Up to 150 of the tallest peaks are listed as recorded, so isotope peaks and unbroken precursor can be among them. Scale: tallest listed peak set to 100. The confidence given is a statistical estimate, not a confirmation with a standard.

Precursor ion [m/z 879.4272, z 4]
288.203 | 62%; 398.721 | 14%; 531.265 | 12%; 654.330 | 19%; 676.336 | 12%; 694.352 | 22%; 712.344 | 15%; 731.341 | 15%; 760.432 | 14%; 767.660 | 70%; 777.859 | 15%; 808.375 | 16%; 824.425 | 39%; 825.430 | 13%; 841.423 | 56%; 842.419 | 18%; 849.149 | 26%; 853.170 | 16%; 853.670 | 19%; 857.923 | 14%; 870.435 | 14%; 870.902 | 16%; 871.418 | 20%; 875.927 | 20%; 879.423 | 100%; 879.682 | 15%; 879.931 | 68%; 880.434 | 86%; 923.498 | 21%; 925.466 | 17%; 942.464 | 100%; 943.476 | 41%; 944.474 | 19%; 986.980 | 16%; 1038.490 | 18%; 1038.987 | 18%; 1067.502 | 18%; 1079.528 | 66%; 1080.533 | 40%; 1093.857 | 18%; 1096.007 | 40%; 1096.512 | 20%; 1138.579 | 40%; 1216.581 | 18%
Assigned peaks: y2 +LR (288.203) | y5 +YNE (694.352) | y6 +F (841.423) | y7 +T (942.464) | y8 +H (1079.528) | y9 +H (1216.581) | y14+++ (654.330) | y15++ +D (1038.490) | y16++ +D (1096.007) | b8 (923.498) | b10 +TN (1138.579) | b13++ +WDD (777.859) | y5-H2O (676.336) | y8-H2O++ (531.265) | precursor++++ (879.423) | y6 M+1 (842.419) | precursor++++ M+1 (879.682) | y15++ M+1 (1038.987) | y8 M+1 (1080.533) | y16++ M+1 (1096.512)
Sequence: YPIEHGIITNWDDMEK[Carbamidomethyl]IWHHTFYNELR - 0.15; or YPIEHGIITNWDDME[Carbamidomethyl]KIWHHTFYNELR - 0.10; or YPIEHGIITNWDDM[Carbamidomethyl]EKIWHHTFYNELR - 0.05

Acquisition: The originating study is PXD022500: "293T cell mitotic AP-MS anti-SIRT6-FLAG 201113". The sample was obtained from Homo sapiens. Conditions of this sample: strain: HEK293T; material: cells; treatment: paclitaxel (mitotic arrest); time: mitosis; medium: DMEM with 10% fetal bovine serum; extract: anti-FLAG immunoprecipitation, in-gel digest. The sample was digested using trypsin. Mass spectrometer: Q Exactive HF. Fragmentation method: HCD.